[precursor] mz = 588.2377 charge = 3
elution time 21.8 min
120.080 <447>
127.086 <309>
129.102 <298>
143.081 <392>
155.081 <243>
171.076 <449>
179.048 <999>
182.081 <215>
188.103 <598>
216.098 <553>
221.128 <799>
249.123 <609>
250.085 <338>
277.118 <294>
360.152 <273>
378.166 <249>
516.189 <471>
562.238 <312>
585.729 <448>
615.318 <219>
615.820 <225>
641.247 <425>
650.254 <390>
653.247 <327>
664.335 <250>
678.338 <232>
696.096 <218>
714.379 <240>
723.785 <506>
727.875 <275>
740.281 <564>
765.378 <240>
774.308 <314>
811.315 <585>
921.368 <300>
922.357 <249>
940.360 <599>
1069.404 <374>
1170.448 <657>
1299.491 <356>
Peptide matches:
#1 NTTFETEEASHHEAC(cam) | firm
Mods: carbamidomethylation on C15; Elemental formula: C71H103N21O30S; Mass error: +0.7 ppm; Intensity explained: 70%; Cleavages seen: 12 of 14; From protein: Septin-8 (SEPTIN8, Q92599); Residues: 66-80; Observed mass: 1761.691 Da
Identified fragments:
120.080 F immonium
179.048 y1
188.103 a2
216.098 b2
221.128 int(TF-28)
249.123 int(TF)
250.085 y2
277.118 int(FE)
378.166 int(TFE)
516.189 y4
585.729 y10^2+
641.247 y11-18^2+
650.254 y11^2+
653.247 y5
723.785 y12^2+
740.281 y6
774.308 y13^2+
811.315 y7
922.357 y8-18
940.360 y8
1069.404 y9
1170.448 y10
1299.491 y11

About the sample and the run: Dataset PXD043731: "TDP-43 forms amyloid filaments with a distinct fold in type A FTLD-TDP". Taxon: Homo sapiens. Proteins were proteolysed with chymotrypsin. Run on Orbitrap Eclipse, fragmented with HCD.